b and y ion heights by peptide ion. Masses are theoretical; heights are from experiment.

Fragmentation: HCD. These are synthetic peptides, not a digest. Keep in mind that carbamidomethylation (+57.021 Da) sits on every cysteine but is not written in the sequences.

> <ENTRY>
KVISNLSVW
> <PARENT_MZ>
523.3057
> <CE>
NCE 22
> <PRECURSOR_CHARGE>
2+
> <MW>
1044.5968
#mz,rel. int.,label
205.097,100,y1
304.166,16,y2
341.255,7,b3
371.727,4,b7^2
391.198,3,y3
504.282,1,y4
542.330,2,b5
655.414,6,b6
705.357,2,y6
742.446,15,b7
841.514,70,b8

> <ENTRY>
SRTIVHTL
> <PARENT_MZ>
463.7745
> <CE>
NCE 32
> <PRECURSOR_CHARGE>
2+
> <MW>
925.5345
#mz,rel. int.,label
132.102,4,y1
233.150,19,y2
244.140,2,b2
345.188,3,b3
347.703,39,b6^2
370.208,7,y3
398.227,32,b7^2
458.272,13,b4
557.341,100,b5
683.409,1,y6
694.399,24,b6

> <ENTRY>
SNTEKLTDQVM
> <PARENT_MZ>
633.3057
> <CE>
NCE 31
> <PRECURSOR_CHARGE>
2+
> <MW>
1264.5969
#mz,rel. int.,label
150.058,97,y1
202.082,58,b2
249.127,64,y2
303.130,14,b3
432.173,12,b4
445.217,25,b8^2
509.246,26,b9^2
532.768,2,y9^2
558.780,11,b10^2
560.267,9,b5
673.352,22,b6
774.399,24,b7
834.439,8,y7
889.426,42,b8
963.482,6,y8
1017.485,100,b9
1064.529,15,y9
1116.553,12,b10

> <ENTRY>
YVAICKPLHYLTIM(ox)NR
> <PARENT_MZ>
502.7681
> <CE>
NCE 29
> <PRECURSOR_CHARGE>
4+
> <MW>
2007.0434
#mz,rel. int.,label
175.119,7,y1
263.139,33,b2
275.144,4,y4^2
289.162,8,y2
325.668,2,y5^2
334.176,11,b3
382.210,2,y6^2
415.886,2,b10^3
436.197,31,y3
447.260,5,b4
463.742,3,y7^2
487.264,9,b12^3
532.271,10,y8^2
541.794,14,b9^2
549.281,22,y4
558.965,19,y13^3
582.644,100,y14^3
588.813,3,y9^2
615.667,27,y15^3
623.326,7,b10^2
637.340,37,y10^2
650.329,59,y5
701.387,19,y11^2
730.392,5,b12^2
763.413,37,y6
781.403,52,y12^2
837.945,10,y13^2
873.463,7,y14^2
926.476,20,y7
1063.535,2,y8
1273.672,3,y10

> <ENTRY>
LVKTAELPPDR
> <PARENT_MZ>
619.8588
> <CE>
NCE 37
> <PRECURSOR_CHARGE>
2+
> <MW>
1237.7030
#mz,rel. int.,label
175.119,80,y1
213.160,8,b2
387.199,7,y3
442.302,10,b4
484.251,80,y4
513.783,15,y9^2
597.336,47,y5
726.378,26,y6
797.415,68,y7
898.463,100,y8
1026.558,37,y9

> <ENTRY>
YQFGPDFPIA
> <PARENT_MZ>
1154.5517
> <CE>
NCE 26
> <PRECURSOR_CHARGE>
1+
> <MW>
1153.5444
#mz,rel. int.,label
203.139,2,y2
292.129,27,b2
300.192,98,y3
439.198,22,b3
447.260,41,y4
496.219,13,b4
593.272,2,b5
659.340,68,y6
708.299,31,b6
716.361,55,y7
855.367,100,b7
863.430,48,y8
952.420,10,b8
991.488,2,y9
1065.504,26,b9

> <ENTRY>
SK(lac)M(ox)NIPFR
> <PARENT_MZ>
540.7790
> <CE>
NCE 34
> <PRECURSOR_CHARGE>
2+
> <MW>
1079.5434
#mz,rel. int.,label
175.119,47,y1
288.155,32,b2
322.187,5,y2
419.240,100,y3
435.191,7,b3
497.263,6,y7^2
532.324,14,y4
549.234,9,b4
646.367,35,y5
662.318,4,b5
793.403,46,y6